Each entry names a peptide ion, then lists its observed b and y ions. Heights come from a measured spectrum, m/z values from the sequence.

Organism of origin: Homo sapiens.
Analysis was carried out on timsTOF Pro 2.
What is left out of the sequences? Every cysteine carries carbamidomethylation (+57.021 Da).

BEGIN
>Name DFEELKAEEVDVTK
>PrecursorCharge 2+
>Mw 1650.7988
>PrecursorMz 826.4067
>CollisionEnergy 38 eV
#ProductMz,INTENSITY [%],assignment
248.160,24,y2
263.103,23,b2
347.229,25,y3
392.145,42,b3
462.256,12,y4
521.188,73,b4
561.324,16,y5
634.272,34,b5
690.367,21,y6
762.367,20,b6
819.409,27,y7
833.404,27,b7
890.447,100,y8
962.447,10,b8
1018.542,66,y9
1091.489,15,b9
1131.626,19,y10
1190.558,10,b10
1260.668,12,y11
1305.584,16,b11
1389.711,6,y12
1404.653,11,b12
1505.701,5,b13
END

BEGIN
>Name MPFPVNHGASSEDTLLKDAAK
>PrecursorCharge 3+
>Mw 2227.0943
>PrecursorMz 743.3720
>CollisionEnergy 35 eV
#ProductMz,INTENSITY [%],assignment
229.101,21,b2
289.187,23,y3
323.200,19,y6(2+)
376.169,46,b3
404.214,23,y4
412.200,37,b7(2+)
430.266,44,y8(2+)
440.710,30,b8(2+)
473.222,28,b4
476.229,31,b9(2+)
487.779,17,y9(2+)
519.745,23,b10(2+)
532.309,23,y5
563.261,30,b11(2+)
572.290,10,b5
595.817,10,y11(2+)
627.782,16,b12(2+)
639.333,26,y12(2+)
645.393,52,y6
674.851,31,y13(2+)
685.296,42,b13(2+)
686.333,12,b6
703.362,27,y14(2+)
735.820,33,b14(2+)
758.477,13,y7
771.892,49,y15(2+)
792.362,20,b15(2+)
823.392,33,b7
828.913,25,y16(2+)
848.904,24,b16(2+)
859.525,35,y8
878.447,29,y17(2+)
912.951,15,b17(2+)
926.974,100,y18(2+)
951.451,22,b9
970.465,39,b18(2+)
974.552,21,y9
1000.508,73,y19(2+)
1005.983,17,b19(2+)
1041.502,27,b20(2+)
1049.034,67,y20(2+)
1103.594,9,y10
1190.626,4,y11
1277.658,23,y12
1405.717,10,y14
1470.632,8,b14
1542.776,16,y15
END

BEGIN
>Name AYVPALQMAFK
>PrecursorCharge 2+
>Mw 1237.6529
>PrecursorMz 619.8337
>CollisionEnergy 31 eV
#ProductMz,INTENSITY [%],assignment
235.108,20,b2
294.181,8,y2
334.176,14,b3
365.218,7,y3
431.229,5,b4
496.259,8,y4
502.266,7,b5
624.317,12,y5
737.401,13,y6
743.409,4,b7
808.439,16,y7
905.491,100,y8
1004.560,13,y9
1167.623,3,y10
END

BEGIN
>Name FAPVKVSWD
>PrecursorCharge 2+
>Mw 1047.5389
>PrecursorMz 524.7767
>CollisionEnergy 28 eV
#ProductMz,INTENSITY [%],assignment
316.166,48,b3
407.156,39,y3
506.225,20,y4
634.320,54,y5
642.397,41,b6
729.429,17,b7
733.388,68,y6
830.441,100,y7
901.478,24,y8
END

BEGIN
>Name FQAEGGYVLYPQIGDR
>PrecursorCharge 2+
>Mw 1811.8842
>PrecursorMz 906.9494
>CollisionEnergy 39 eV
#ProductMz,INTENSITY [%],assignment
276.134,39,b2
347.167,46,y3
347.171,43,b3
460.251,38,y4
476.214,34,b4
533.235,33,b5
588.310,47,y5
590.257,16,b6
685.363,95,y6
753.320,46,b7
848.426,100,y7
852.389,31,b8
961.510,58,y8
965.473,71,b9
1060.579,75,y9
1128.536,38,b10
1223.642,28,y10
1280.663,31,y11
1337.685,44,y12
1466.727,15,y13
1537.765,8,y14
END

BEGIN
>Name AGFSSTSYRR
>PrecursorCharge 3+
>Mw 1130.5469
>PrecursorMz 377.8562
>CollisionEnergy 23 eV
#ProductMz,INTENSITY [%],assignment
291.161,17,y4(2+)
363.166,12,b4
385.201,28,y6(2+)
428.717,37,y7(2+)
494.283,12,y3
502.251,88,y8(2+)
530.762,100,y9(2+)
581.315,20,y4
682.363,12,y5
769.395,5,y6
856.427,7,y7
END

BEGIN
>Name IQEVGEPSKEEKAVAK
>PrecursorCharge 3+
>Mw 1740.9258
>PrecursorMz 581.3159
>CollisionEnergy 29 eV
#ProductMz,INTENSITY [%],assignment
242.150,19,b2
317.218,30,y3
371.193,28,b3
388.255,19,y4
470.261,31,b4
516.350,9,y5
543.811,47,y10(2+)
549.277,34,b10(2+)
608.333,22,y11(2+)
636.843,70,y12(2+)
645.393,20,y6
656.325,30,b6
677.846,25,b12(2+)
686.378,34,y13(2+)
713.365,13,b13(2+)
750.899,100,y14(2+)
774.436,9,y7
798.417,16,b15(2+)
814.928,53,y15(2+)
902.531,18,y8
989.563,4,y9
1086.615,23,y10
1215.658,10,y11
END